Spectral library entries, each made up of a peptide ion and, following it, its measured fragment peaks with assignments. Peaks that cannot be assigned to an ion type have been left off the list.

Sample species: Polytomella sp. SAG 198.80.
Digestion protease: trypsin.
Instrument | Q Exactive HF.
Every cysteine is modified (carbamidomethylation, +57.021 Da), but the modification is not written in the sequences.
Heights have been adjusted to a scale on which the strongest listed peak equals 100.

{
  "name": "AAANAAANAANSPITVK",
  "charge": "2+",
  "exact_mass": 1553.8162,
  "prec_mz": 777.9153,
  "moz": [129.1026, 143.0820, 147.1134, 186.0872, 201.1228, 211.1431, 214.1186, 246.1809, 257.1249, 300.1662, 311.1365, 328.1609, 347.2291, 382.1705, 399.1960, 453.2095, 470.2359, 557.3668, 644.3945, 758.4341, 829.4714, 900.5133, 1014.5431, 1085.5836, 1156.6199],
  "i": [9, 5, 6, 7, 4, 3, 5, 4, 15, 4, 13, 18, 9, 17, 22, 25, 8, 61, 22, 23, 70, 100, 100, 98, 100],
  "assignment": ["y1-H2O", "b2", "y1", "internal AN", "internal TV", "internal PI", "b3", "y2", "internal AAN", "a4", "b4-NH3", "b4", "y3", "b5-NH3", "b5", "b6-NH3", "b6", "y5", "y6", "y7", "y8", "y9", "y10", "y11", "y12"]
}
Assignment confidence: confident